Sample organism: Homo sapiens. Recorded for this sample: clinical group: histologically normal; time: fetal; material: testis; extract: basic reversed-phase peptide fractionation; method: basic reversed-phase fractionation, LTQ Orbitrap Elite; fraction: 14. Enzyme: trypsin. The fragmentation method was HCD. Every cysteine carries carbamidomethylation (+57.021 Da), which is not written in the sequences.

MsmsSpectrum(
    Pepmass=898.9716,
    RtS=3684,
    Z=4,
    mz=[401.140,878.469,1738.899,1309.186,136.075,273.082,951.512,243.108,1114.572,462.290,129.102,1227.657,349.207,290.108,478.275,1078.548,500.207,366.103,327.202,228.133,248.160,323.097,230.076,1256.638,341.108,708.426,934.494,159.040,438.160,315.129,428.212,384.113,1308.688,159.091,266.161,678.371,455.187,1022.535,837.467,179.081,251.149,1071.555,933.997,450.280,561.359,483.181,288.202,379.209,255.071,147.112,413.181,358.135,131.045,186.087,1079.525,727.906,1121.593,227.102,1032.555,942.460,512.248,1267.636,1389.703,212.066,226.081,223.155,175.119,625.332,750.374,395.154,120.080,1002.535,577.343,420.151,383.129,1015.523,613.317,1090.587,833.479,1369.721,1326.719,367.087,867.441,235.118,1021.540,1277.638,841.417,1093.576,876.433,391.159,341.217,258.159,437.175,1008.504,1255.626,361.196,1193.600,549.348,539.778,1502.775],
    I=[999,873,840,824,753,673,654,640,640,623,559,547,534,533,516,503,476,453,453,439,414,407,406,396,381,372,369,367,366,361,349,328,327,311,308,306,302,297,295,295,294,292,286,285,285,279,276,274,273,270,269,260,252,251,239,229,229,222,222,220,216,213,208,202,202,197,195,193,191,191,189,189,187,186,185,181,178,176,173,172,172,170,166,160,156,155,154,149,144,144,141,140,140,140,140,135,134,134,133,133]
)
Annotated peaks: 147.112 is y1 +K; 248.160 is y2 +T; 349.207 is y3 +T; 462.290 is y4 +L; 561.359 is y5 +V; 708.426 is y6 +F; 837.467 is y7 +E; 951.512 is y8 +N; 1114.572 is y9 +Y; 1227.657 is y10 +L; 1326.719 is y11 +V; 1738.899 is y14 +PEW; 933.997 is y15^2+ +K; 1002.535 is y16^2+ +H; 1308.688 is y22^2+; 159.040 is b1 +(+43.01)-D; 273.082 is b2 +N; 401.140 is b3 +Q; 500.207 is b4 +V; 129.102 is y1-H2O; 255.071 is b2-H2O; 383.129 is b3-H2O; 384.113 is b3-NH3; 483.181 is b4-NH3; 131.045 is a1; 327.202 is int. QVV; 341.217 is int. VQL; 379.209 is int. QLH; 391.159 is int. NEF; 413.181 is int. PEW; 478.275 is int. VQLH; 512.248 is int. PEWV; 613.317 is int. PSTVLD; 625.332 is int. PEWVL; 120.080 is imm. F; 136.075 is imm. Y; 159.091 is imm. W; 934.494 is y15^2+ M+1; 1309.186 is y22^2+ M+1
Best hit: (+43.01)-DNQVVQLHPSTVLDHKPEWVLYNEFVLTTK - 99%
Chemical formula: C164H250N42O49 | Mass error: +5.9 ppm | Source protein: ATP-dependent RNA helicase DHX15 (DHX15, O43143) | Taxon: Homo sapiens | Precursor neutral mass: 3591.857 Da